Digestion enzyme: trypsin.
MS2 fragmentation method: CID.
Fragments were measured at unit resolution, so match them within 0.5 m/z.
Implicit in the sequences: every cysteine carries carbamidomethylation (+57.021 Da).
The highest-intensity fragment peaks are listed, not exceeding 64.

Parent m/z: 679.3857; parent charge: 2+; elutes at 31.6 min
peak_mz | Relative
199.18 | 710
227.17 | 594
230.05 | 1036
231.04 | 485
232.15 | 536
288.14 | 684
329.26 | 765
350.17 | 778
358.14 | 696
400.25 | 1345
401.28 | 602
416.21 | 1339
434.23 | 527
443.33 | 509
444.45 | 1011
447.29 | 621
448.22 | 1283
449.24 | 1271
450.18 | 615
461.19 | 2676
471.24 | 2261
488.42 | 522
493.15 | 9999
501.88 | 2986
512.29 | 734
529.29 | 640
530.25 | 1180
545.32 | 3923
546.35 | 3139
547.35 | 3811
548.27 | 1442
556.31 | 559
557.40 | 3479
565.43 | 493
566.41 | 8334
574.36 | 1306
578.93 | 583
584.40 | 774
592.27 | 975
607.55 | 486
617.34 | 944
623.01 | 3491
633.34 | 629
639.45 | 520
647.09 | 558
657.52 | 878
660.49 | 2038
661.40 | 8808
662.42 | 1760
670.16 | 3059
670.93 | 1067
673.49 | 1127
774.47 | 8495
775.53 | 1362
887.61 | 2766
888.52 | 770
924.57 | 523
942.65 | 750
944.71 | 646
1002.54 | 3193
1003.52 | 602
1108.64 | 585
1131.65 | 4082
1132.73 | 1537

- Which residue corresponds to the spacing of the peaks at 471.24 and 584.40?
  The gap amounts to 113.16; the matching residue is leucine or isoleucine (L/I) at residue mass 113.08.

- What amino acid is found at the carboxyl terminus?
  R = arginine.

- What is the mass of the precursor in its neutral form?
  Result 1356.757 Da; calc: (m/z − 1.00728) × 2.

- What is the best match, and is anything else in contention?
  #1 LIEDITKEQLR (secure, 99%)

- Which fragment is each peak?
  288.14 → y2+
416.21 → y3+
545.32 → y4+
673.49 → y5+
774.47 → y6+
887.61 → y7+
444.45 → y7++
1002.54 → y8+
501.88 → y8++
1131.65 → y9+
566.41 → y9++
623.01 → y10++
227.17 → b2+
471.24 → b4+
584.40 → b5+
942.65 → b8+
924.57 → b8-H2O+
199.18 → a2+
443.33 → a4+
556.31 → a5+
670.16 → parent-H2O++
775.53 → y6+ isotope
888.52 → y7+ isotope
1003.52 → y8+ isotope
1132.73 → y9+ isotope